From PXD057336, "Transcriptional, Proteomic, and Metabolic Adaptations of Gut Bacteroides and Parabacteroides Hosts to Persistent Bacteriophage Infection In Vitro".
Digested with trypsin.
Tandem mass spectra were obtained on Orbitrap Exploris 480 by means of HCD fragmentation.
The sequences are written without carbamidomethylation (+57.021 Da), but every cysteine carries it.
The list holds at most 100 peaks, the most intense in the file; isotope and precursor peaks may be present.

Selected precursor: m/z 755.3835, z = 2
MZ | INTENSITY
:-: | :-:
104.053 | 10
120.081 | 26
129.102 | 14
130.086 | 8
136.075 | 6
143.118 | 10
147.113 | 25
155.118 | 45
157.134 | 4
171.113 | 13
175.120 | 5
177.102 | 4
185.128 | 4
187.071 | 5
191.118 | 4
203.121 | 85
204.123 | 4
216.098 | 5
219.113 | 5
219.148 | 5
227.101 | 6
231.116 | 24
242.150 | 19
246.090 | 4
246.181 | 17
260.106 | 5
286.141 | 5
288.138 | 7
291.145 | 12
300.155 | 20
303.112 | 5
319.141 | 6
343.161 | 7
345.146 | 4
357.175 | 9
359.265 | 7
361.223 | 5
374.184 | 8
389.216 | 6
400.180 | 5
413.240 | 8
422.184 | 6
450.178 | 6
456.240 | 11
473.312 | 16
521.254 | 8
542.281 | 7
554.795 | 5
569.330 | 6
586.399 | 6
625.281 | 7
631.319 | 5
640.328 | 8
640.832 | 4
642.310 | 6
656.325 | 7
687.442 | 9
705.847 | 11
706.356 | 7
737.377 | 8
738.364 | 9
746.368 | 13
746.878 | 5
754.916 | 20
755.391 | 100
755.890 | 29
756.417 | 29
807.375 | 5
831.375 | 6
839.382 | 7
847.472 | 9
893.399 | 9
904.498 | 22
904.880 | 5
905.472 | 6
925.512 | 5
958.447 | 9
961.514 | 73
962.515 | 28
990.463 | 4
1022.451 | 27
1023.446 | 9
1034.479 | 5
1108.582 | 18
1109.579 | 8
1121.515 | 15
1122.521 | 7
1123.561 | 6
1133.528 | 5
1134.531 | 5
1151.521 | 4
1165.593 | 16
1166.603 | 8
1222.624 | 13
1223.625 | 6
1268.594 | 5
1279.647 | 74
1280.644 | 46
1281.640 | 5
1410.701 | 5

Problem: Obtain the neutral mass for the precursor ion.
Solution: Evaluating 2 × (m/z − 1.00728) gives 1508.752 Da.

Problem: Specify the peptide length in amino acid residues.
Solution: Its length is 15 residues.

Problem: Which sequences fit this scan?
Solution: VMGGGFGGCTINLVK
Certainty: near certain, 99%

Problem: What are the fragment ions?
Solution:
* 203.121 = a2
* 1279.647 = y13
* 961.514 = y9
* 1280.644 = y13 iso1
* 962.515 = y9 iso1
* 120.081 = imm(F)
* 147.113 = y1
* 231.116 = b2
* 904.498 = y8
* 1108.582 = y10
* 246.181 = y2
* 473.312 = y4
* 129.102 = y1-H2O
* 1222.624 = y12
* 705.847 = y14^2
* 104.053 = imm(M)
* 847.472 = y7
* 687.442 = y6
* 130.086 = y1-NH3
* 1109.579 = y10 iso1
* 640.328 = y13^2
* 288.138 = b3
* 359.265 = y3
* 1223.625 = y12 iso1
* 319.141 = internal-GGGF
* 1281.640 = y13 iso2
* 631.319 = y13-H2O^2
* 554.795 = y10^2
* 303.112 = internal-MGGG
* 246.090 = internal-MGG
* 640.832 = y13^2 iso1
* 204.123 = a2 iso1
Likely also present: GIAFVEM(ox)EDAAAAAK, charge 2, m/z 755.36; its peaks: b2 171.113, b3 242.150, b4 389.216, y8 746.368, y9 893.399, y10 1022.451, y11 1121.515